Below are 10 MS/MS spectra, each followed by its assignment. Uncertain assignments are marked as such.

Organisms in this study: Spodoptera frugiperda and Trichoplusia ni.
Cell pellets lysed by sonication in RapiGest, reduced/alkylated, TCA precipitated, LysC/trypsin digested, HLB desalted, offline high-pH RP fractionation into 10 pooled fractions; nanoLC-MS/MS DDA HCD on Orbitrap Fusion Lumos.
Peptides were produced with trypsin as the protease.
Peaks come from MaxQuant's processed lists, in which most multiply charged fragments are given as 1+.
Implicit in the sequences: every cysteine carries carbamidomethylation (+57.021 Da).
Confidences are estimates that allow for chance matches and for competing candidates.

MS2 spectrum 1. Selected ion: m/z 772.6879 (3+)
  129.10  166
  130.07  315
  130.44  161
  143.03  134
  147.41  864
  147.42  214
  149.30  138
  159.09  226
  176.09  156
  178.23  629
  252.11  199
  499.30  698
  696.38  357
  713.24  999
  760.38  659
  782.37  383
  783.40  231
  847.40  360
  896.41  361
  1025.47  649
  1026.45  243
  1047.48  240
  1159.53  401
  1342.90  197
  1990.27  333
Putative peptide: NHLTAMNWGVEDTSGGM[Oxidation]PLNR
Confidence in the match: probable, 90%
Intensity explained: 38%
Explained peaks: immonium W 159.09, b(2)+ 252.11, y(4)+ 499.30, y(7)-CH4SO+ 696.38, y(7)+ 760.38, b(7)+ 782.37, y(8)+ 847.40, b(9)+ 1025.47

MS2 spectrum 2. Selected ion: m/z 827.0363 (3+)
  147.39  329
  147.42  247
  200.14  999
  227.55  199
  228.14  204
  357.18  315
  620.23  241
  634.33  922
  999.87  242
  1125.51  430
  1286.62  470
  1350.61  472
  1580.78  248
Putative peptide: NIEFDSYM[Oxidation]IPQNEM[Oxidation]TPTNFR
Confidence in the match: probable, 90%
Intensity explained: 72%
Explained peaks: a(2)+ 200.14, b(2)+ 228.14, b(3)+ 357.18, y(5)+ 634.33, y(9)+ 1125.51, y(11)-CH4SO+ 1286.62, y(11)+ 1350.61

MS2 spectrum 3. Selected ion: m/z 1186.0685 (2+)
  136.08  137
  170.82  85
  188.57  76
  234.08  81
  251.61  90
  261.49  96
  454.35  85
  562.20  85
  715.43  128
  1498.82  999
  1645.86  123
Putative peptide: GMYQDMFPNTAGTEILDLLNK
Confidence in the match: uncertain, 60%
Explained peaks: immonium Y 136.08, y(6)+ 715.43, y(14)+ 1498.82, y(15)+ 1645.86

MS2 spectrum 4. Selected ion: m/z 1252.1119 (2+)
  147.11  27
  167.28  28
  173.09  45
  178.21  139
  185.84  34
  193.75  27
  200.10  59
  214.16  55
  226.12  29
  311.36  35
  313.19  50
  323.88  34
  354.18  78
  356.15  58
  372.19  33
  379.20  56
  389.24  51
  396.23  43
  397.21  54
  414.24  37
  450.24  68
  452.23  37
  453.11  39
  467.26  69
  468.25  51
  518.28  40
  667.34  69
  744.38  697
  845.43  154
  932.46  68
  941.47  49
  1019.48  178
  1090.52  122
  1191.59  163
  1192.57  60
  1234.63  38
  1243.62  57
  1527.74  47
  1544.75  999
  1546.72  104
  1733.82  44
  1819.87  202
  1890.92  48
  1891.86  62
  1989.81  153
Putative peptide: QLATAQASSTPQQTASSTPEELEK
Confidence in the match: secure, 99%
Intensity explained: 79%
Explained peaks: y(1)+ 147.11, internal AT 173.09, internal AQ 200.10, a(2)+ 214.16, internal PQ 226.12, b(3)+ 313.19, internal PQQ 354.18, internal PEE 356.15, internal ATAQ 372.19, y(3)+ 389.24, b(4)-H2O+ 396.23, b(4)-NH3+ 397.21, b(4)+ 414.24, b(5)-H2O+ 467.26, b(5)-NH3+ 468.25, y(4)+ 518.28, b(7)-NH3+ 667.34, y(6)+ 744.38, y(7)+ 845.43, y(8)+ 932.46, b(10)-H2O+ 941.47, y(9)+ 1019.48, y(10)+ 1090.52, y(11)+ 1191.59, prec-NH3++ 1243.62, y(14)-NH3+ 1527.74, y(14)+ 1544.75, y(17)+ 1819.87, y(18)+ 1890.92

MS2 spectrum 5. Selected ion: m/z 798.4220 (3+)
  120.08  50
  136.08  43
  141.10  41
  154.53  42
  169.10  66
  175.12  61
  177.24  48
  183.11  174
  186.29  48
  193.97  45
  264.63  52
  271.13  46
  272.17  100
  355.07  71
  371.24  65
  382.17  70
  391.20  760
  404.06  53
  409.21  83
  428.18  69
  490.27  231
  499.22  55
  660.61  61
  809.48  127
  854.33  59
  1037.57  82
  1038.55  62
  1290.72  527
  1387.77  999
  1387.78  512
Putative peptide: [Gln->pyro-Glu]-QPVTVPASGDAPPGVNNPLEVVPR
Confidence in the match: probable, 90%
Intensity explained: 68%
Explained peaks: internal PA-CO 141.10, internal PA 169.10, y(1)+ 175.12, y(2)+ 272.17, y(3)+ 371.24, b(4)-H2O+ 391.20, b(4)+ 409.21, internal PASGD 428.18, b(5)-H2O+ 490.27, y(7)+ 809.48, y(9)+ 1037.57, y(12)+ 1290.72, y(13)+ 1387.77

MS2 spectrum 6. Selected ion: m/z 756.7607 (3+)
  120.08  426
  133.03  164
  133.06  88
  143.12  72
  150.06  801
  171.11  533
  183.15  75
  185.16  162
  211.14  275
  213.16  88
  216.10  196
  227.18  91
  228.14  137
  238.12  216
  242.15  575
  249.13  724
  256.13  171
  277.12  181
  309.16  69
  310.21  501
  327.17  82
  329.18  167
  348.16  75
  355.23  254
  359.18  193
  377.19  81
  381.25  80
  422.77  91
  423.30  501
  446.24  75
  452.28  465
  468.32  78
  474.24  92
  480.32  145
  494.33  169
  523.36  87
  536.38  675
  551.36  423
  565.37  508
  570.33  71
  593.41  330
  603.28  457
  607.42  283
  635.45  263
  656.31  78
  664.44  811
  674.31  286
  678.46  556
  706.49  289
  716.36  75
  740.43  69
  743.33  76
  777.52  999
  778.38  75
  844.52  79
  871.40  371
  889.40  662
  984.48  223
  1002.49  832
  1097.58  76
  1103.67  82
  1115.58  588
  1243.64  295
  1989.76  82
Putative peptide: VAAPIVLLPGTAFEASQILQVM
Confidence in the match: probable, 90%
Intensity explained: 53%
Explained peaks: immonium F 120.08, a(2)+ 143.12, y(1)+ 150.06, b(2)+ 171.11, internal PGT-H2O 238.12, b(3)+ 242.15, y(2)+ 249.13, internal PGT 256.13, internal PIV 310.21, internal SQI 329.18, internal AFE 348.16, internal QIL 355.23, y(3)-H2O+ 359.18, y(3)+ 377.19, internal APIV 381.25, internal PIVL 423.30, b(5)+ 452.28, internal PGTAF 474.24, a(6)+ 523.36, internal PIVLL 536.38, b(6)+ 551.36, internal PGTAFE 603.28, b(7)+ 664.44, b(8)+ 777.52

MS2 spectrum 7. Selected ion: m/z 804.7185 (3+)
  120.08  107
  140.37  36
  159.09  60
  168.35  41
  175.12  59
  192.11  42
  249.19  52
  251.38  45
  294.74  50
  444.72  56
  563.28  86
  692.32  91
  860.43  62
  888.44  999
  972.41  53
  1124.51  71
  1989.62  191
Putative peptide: VDANTM[Oxidation]IVMDSFALPVEGTETR
Confidence in the match: uncertain, 45%
Other candidates: VDANTMIVM[Oxidation]DSFALPVEGTETR (outside chance, 10%)
Explained peaks under the best match: immonium F 120.08, y(1)+ 175.12, y(8)++ 444.72, y(5)+ 563.28, y(6)+ 692.32, b(8)+ 860.43, y(8)+ 888.44

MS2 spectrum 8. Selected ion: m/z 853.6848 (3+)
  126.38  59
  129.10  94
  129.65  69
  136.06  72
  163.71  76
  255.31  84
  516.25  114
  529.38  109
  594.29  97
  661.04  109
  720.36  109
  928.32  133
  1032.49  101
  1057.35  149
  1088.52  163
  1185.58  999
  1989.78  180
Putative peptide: [Acetyl]-M[Oxidation]HNQDDEEESTPGPVDNAWAMK
Confidence in the match: probable, 90%
Intensity explained: 65%
Explained peaks: y(1)-H2O+ 129.10, y(9)++ 516.25, y(6)+ 720.36, b(7)+ 928.32, b(8)+ 1057.35, y(10)+ 1088.52, y(11)+ 1185.58

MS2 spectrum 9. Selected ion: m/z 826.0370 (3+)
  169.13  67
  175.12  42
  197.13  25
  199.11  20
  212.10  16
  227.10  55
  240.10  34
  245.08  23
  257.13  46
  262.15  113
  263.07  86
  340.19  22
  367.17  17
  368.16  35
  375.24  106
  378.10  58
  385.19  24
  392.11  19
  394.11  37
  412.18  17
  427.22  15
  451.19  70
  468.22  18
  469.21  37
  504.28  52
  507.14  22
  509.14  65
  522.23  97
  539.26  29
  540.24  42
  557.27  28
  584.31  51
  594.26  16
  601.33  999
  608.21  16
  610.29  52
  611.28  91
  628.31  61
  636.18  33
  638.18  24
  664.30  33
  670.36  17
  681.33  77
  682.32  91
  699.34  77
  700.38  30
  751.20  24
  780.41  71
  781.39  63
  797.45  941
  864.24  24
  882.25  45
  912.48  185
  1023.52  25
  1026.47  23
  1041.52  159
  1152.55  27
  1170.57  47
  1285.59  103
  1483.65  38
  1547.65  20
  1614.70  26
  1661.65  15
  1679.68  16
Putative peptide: QQQTAAAVMDM[Oxidation]DEEDPVPEISR
Confidence in the match: probable, 90%
Other candidates: QQQTAAAVM[Oxidation]DMDEEDPVPEISR (outside chance, 5%)
Intensity explained: 88%
Explained peaks under the best match: internal PV-CO 169.13, y(1)+ 175.12, internal PV 197.13, internal PE-CO 199.11, internal PE 227.10, b(2)-NH3+ 240.10, internal DE 245.08, b(2)+ 257.13, y(2)+ 262.15, internal DM[Oxidation] 263.07, b(3)-H2O+ 367.17, b(3)-NH3+ 368.16, y(3)+ 375.24, internal DM[Oxidation]D 378.10, b(3)+ 385.19, internal MDM[Oxidation] 394.11, internal PEIS 427.22, b(4)-H2O+ 468.22, b(4)-NH3+ 469.21, y(4)+ 504.28, internal DM[Oxidation]DE 507.14, internal MDM[Oxidation]D 509.14, b(5)-H2O+ 539.26, b(5)-NH3+ 540.24, b(5)+ 557.27, y(5)-NH3+ 584.31, y(5)+ 601.33, b(6)-H2O+ 610.29, b(6)-NH3+ 611.28, b(6)+ 628.31, b(7)-H2O+ 681.33, b(7)-NH3+ 682.32, b(7)+ 699.34, b(8)-H2O+ 780.41, y(7)+ 797.45, y(8)+ 912.48, y(9)-H2O+ 1023.52, b(10)-H2O+ 1026.47, y(9)+ 1041.52, y(10)-H2O+ 1152.55, y(10)+ 1170.57, y(11)+ 1285.59, y(13)-CH4SO+ 1483.65, y(13)+ 1547.65, y(14)-CH4SO+ 1614.70, b(15)-H2O+ 1661.65

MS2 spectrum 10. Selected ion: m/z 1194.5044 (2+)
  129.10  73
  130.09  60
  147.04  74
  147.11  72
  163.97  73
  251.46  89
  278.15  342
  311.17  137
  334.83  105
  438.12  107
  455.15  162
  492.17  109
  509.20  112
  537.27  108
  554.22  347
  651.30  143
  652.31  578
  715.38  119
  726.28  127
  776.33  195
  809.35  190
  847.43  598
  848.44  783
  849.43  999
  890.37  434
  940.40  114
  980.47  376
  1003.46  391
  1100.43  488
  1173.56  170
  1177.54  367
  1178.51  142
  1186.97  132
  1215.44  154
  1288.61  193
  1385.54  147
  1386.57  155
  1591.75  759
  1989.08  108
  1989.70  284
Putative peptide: [Gln->pyro-Glu]-QVAENNHNLGIDCMGTGSNDMK
Confidence in the match: probable, 90%
Intensity explained: 30%
Explained peaks: y(1)-H2O+ 129.10, y(1)-NH3+ 130.09, y(1)+ 147.11, y(2)+ 278.15, b(7)+ 776.33, y(8)+ 809.35, b(8)+ 890.37, y(9)+ 940.40, b(9)+ 1003.46, y(10)+ 1100.43, b(11)+ 1173.56, y(11)+ 1215.44, b(12)+ 1288.61, y(13)+ 1385.54